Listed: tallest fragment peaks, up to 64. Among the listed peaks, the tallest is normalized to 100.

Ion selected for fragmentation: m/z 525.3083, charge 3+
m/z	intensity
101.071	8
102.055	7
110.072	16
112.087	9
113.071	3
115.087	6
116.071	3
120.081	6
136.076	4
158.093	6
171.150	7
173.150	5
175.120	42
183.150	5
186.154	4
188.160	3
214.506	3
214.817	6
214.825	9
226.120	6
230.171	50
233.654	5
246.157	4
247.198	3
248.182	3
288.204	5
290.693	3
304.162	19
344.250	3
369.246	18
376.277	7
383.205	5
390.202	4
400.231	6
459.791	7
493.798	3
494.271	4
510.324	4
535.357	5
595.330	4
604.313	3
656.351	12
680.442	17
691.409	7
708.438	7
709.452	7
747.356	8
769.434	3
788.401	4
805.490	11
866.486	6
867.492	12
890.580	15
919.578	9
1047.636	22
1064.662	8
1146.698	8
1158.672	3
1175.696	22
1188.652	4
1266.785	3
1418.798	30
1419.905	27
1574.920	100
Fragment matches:
ion	m/z
y1 +R	175.120
y3 +PQ	400.231
y5 +QQ	656.351
y6 +I	769.434
y7 +P	866.486
y10 +PPQ	1188.652
b3^2 +[TMT6plex]-RPP	290.693
b4 +Q	708.438
b5 +P	805.490
b6^2 +I	459.791
y1-17	158.093
y3-17	383.205
b2-17^2	233.654
b4-17	691.409
a4	680.442
immonium Q	101.071
immonium R-17	112.087
intact tag	230.171
Candidate sequences:
* [TMT6plex]-RPPQPIQQPQR: very high
Formula: C66[13C]4H117N22[15N]O18
Precursor mass error: -1.3 ppm
Bond coverage: 7 of 10
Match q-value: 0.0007
Stretches of unproven order: P9-Q10

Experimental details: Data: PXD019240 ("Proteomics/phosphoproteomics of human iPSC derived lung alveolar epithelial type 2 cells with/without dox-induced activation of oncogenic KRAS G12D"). Derived from Homo sapiens. Protease: trypsin. Mass spectrometer: Q Exactive HF-X. Note that fragments of known charge are reported as if singly charged.